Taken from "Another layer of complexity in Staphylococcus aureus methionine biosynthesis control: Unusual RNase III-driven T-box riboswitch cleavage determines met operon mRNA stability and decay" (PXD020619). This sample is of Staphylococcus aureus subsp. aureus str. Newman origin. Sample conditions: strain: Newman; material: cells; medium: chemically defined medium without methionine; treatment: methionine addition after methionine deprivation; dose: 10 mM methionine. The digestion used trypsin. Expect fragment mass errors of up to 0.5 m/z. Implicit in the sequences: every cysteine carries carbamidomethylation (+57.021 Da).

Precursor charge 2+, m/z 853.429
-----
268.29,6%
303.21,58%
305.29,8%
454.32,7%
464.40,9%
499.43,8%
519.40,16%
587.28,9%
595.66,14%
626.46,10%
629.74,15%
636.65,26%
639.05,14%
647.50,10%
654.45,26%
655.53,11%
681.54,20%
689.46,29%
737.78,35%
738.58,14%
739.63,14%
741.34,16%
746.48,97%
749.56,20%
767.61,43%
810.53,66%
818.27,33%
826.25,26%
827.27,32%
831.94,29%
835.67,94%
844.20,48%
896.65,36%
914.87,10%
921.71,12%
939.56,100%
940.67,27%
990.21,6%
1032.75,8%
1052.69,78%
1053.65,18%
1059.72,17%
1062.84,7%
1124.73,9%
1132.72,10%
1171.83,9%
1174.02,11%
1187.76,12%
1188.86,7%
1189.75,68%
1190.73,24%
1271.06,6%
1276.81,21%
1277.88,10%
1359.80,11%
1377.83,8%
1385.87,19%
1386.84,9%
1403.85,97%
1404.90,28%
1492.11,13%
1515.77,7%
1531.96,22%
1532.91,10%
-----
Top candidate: TINTSHIEYQTDKR (confidence 99%)
Monoisotopic mass: 1704.8431 Da | Share of listed intensity explained: 68% | Bond coverage: 11 of 13 | Source protein: Elongation factor Tu (tuf, A6QEK0) | Organism: Staphylococcus aureus | Observed mass: 1704.843 Da
What each peak is: 303.21 -> y2; 519.40 -> y4; 647.50 -> y5; 810.53 -> y6; 939.56 -> y7; 1052.69 -> y8; 1189.75 -> y9; 595.66 -> y9^2; 1276.81 -> y10; 639.05 -> y10^2; 1377.83 -> y11; 689.46 -> y11^2; 746.48 -> y12^2; 654.45 -> b6; 767.61 -> b7; 896.65 -> b8; 1059.72 -> b9; 1187.76 -> b10; 1403.85 -> b12; 1531.96 -> b13; 1359.80 -> y11-18; 499.43 -> b5-18; 749.56 -> b7-18; 1385.87 -> b12-18; 626.46 -> a6; 844.20 -> p-18^2; 655.53 -> b6 isotope; 940.67 -> y7 isotope; 1053.65 -> y8 isotope; 1188.86 -> b10 isotope; 1190.73 -> y9 isotope; 1277.88 -> y10 isotope; 1386.84 -> b12-18 isotope; 1404.90 -> b12 isotope; 1532.91 -> b13 isotope